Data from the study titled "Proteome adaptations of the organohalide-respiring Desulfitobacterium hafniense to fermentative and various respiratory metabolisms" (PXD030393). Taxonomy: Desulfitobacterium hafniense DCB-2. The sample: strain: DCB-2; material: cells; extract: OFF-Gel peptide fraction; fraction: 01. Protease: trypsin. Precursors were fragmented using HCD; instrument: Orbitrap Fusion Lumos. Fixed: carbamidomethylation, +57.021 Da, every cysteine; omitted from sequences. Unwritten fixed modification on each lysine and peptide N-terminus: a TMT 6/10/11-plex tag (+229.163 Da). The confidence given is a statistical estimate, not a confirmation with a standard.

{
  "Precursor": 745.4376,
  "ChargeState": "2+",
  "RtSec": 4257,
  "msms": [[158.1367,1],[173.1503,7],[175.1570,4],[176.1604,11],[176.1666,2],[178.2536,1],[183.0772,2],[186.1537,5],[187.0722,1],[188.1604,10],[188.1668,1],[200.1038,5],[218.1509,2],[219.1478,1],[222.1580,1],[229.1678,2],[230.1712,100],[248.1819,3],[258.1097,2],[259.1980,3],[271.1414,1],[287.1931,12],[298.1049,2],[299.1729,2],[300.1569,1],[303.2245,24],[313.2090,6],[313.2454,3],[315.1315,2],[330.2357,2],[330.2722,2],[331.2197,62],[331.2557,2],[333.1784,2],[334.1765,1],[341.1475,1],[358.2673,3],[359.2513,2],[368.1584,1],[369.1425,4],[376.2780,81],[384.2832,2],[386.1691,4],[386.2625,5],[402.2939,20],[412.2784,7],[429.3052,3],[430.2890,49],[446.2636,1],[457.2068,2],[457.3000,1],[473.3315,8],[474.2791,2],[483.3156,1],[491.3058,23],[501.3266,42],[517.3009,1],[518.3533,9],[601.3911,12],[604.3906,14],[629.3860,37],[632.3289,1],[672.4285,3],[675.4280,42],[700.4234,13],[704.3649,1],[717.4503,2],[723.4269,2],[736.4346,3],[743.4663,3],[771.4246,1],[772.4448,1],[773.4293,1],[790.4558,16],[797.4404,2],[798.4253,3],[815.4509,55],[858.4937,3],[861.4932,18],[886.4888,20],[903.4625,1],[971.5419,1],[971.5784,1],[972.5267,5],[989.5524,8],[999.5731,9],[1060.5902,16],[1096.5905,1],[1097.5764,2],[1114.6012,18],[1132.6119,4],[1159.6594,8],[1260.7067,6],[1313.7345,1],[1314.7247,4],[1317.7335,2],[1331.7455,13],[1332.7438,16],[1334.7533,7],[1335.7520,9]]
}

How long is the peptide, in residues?
Residue count: 10.

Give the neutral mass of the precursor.
It comes to 1488.861 Da, via (m/z − 1.00728) × 2.

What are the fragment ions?
187.0722: AD internal, 200.1038: AQ internal, 230.1712: cleaved tag, 258.1097: ADA internal, 271.1414: AQA internal, 299.1729: VAQ internal, 300.1569: DAL internal, 303.2245: a1+, 315.1315: QAD internal, 331.2197: b1+, 358.2673: y1-H2O+, 359.2513: y1-NH3+, 376.2780: y1+, 386.1691: AQAD internal, 402.2939: a2+, 412.2784: b2-H2O+, 430.2890: b2+, 473.3315: a3+, 474.2791: y2-NH3+, 483.3156: b3-H2O+, 491.3058: y2+, 501.3266: b3+, 601.3911: a4+, 604.3906: y3+, 629.3860: b4+, 672.4285: a5+, 675.4280: y4+, 700.4234: b5+, 736.4346: p-H2O++, 772.4448: y5-H2O+, 773.4293: y5-NH3+, 790.4558: y5+, 797.4404: b6-H2O+, 798.4253: b6-NH3+, 815.4509: b6+, 858.4937: a7+, 861.4932: y6+, 886.4888: b7+, 971.5419: y7-H2O+, 971.5784: a8+, 972.5267: y7-NH3+, 989.5524: y7+, 999.5731: b8+, 1060.5902: y8+, 1096.5905: b9-H2O+, 1097.5764: b9-NH3+, 1114.6012: b9+, 1159.6594: y9+

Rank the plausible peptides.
{"TVAQADALDK": "99%"}

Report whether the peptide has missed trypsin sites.
None were missed.

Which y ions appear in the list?
y1, y2, y3, y4, y5, y6, y7, y8 and y9.

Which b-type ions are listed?
b1, b2, b3, b4, b5, b6, b7, b8 and b9.

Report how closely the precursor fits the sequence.
The calculated m/z is 745.4350, so the error is +3.6 ppm.